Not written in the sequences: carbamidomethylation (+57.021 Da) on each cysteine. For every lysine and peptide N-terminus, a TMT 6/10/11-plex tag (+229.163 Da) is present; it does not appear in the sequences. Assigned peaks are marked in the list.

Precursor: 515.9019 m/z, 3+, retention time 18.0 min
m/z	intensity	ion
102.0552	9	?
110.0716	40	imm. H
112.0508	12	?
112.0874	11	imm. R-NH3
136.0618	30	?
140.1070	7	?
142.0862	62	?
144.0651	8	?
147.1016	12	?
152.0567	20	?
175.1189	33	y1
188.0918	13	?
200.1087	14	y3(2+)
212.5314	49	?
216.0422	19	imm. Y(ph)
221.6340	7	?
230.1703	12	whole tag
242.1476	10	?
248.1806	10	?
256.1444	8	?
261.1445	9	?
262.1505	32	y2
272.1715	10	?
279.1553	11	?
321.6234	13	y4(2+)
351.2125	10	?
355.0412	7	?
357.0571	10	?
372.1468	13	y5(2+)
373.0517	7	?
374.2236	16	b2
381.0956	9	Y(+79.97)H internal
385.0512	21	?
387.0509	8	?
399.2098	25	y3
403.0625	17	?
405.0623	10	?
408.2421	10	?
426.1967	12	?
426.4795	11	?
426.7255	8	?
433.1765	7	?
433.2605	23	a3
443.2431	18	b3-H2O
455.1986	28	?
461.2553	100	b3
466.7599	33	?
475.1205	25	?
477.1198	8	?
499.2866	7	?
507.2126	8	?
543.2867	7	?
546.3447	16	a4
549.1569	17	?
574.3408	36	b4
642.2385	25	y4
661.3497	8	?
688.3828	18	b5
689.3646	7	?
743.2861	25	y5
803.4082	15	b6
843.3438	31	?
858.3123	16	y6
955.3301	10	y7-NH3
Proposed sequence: GSSLNDTY(+79.97)HSR
Chance of being right: 0.99
Competing matches: n/a
PTMs: phosphorylation on Y8
Monoisotopic mass: 1544.6823 Da
Precursor mass error: +1.0 ppm
Matched intensity: 47%
Backbone bonds with an ion: 9 of 10
Protein: E3 ubiquitin-protein ligase MARCHF7 (MARCHF7, Q9H992)
Taxon: Homo sapiens

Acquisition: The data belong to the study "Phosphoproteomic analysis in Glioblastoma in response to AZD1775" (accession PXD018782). The sample analysed here came from Homo sapiens. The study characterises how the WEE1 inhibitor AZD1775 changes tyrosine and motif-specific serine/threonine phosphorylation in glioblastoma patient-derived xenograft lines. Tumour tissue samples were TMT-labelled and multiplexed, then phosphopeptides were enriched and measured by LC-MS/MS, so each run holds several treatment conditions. Experimental condition: strain: patient-derived xenograft line GBM84; material: glioblastoma xenograft tumour tissue; health: glioblastoma; method: TMT10plex labelling. The proteins were cleaved with trypsin. Fragment ions were generated by HCD.